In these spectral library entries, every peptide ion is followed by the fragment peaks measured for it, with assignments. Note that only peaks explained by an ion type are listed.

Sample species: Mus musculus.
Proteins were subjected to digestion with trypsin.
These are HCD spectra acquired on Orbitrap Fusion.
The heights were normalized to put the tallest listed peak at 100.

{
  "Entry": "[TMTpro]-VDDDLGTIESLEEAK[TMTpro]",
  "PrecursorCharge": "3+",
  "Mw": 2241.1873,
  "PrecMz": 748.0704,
  "data": {"201.123": [10, "internal-SL"], "243.134": [17, "internal-IE"], "305.215": [17, "cleaved tag"], "404.284": [11, "b1"], "451.321": [100, "y1"], "522.359": [60, "y2"], "651.402": [40, "y3"], "762.434": [12, "y4-H2O"], "780.444": [44, "y4"], "862.450": [40, "b5"], "919.471": [37, "b6"], "980.562": [13, "y6"], "1002.508": [84, "b7-H2O"], "1020.519": [64, "b7"], "1133.604": [10, "b8"], "1262.642": [10, "b9"], "1331.668": [17, "b10-H2O"]}
}
Probability: 0.99